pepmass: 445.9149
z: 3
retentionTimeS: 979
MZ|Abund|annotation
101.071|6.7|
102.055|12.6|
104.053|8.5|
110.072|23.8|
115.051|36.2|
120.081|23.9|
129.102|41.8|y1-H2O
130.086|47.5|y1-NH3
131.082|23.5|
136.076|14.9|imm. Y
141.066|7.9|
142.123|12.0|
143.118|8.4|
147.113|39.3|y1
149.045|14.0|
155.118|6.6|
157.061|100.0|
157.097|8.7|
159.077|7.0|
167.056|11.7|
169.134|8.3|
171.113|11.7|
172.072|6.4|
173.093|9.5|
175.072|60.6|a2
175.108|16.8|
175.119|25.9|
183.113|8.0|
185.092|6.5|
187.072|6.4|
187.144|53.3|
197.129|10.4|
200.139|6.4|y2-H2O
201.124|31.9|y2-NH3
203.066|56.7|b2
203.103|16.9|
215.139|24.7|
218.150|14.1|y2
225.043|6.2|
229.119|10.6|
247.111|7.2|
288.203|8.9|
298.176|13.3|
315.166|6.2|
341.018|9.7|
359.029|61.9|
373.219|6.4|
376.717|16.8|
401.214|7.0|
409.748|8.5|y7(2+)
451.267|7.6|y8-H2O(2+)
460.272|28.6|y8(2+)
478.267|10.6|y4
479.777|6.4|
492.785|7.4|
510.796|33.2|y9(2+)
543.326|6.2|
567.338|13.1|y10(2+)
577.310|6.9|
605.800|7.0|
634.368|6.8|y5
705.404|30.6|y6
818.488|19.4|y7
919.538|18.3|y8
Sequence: SDLTTIARPYAK
Conf.: 0.99
PTMs: none | Formula: C59H98N16O19 | Theoretical neutral mass: 1334.7194 Da | Mass error: +2.6 ppm | Matched intensity: 41% | Bond coverage: 9 of 11 | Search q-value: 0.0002 | Protein: ATP synthase subunit delta (atpH, A0ABR9Z818) | Protein's organism: Vibrio anguillarum | Precursor neutral mass: 1334.723 Da

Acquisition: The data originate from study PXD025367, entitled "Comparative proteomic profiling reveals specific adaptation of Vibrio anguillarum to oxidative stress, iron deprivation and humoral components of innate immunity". Material from Vibrio anguillarum was analysed. enzyme=trypsin. Setup: Q Exactive, HCD.